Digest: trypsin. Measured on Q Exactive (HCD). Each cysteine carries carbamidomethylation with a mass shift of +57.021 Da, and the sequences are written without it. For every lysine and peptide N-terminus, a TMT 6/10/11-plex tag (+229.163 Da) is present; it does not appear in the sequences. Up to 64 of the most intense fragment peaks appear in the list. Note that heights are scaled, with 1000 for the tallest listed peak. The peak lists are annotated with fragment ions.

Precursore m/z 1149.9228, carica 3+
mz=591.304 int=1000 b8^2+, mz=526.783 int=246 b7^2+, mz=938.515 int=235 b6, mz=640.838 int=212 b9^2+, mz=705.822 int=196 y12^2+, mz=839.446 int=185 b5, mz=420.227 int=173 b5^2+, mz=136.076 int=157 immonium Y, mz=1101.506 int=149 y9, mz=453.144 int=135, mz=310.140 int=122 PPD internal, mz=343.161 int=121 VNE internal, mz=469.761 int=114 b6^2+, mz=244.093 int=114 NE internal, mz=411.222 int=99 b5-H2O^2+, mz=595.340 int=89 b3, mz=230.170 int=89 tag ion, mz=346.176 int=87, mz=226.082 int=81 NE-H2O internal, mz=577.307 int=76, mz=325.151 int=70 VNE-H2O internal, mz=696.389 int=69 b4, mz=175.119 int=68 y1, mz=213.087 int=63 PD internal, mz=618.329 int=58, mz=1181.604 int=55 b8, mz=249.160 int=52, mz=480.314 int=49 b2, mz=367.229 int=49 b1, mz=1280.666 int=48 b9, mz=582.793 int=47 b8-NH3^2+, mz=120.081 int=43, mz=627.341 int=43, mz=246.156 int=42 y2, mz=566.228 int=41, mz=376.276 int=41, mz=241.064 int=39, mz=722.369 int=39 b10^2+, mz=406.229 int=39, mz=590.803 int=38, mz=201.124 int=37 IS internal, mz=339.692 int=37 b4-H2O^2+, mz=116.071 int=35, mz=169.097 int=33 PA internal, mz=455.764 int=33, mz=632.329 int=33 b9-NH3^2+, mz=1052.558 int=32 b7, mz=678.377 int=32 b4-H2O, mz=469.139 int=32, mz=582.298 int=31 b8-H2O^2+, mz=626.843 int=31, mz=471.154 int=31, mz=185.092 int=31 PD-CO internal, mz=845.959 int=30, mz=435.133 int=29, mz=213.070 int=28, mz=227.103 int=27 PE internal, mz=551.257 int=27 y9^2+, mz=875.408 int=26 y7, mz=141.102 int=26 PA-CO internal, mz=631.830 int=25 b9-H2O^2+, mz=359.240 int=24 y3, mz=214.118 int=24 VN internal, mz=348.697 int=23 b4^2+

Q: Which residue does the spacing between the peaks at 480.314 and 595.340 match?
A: That is a gap of 115.026, so it matches aspartate (D) (residue mass 115.027).

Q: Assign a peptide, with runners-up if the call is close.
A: HLDTE[+14.0157]VNEVYISLLPAPPDPEEEEEIAR
How sure: 90%
Alternative assignments: -

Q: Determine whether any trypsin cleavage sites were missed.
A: No, none.

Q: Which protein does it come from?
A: Heat shock protein beta-2 (Hspb2, Q99PR8), residues 152 to 179.

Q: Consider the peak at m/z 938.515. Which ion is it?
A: The ion at m/z 938.515 is b6, corresponding to the first 6 residues (HLDTEV), charge 1+.

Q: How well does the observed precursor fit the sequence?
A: The theoretical m/z is 1149.9171, which gives an error of +4.9 ppm.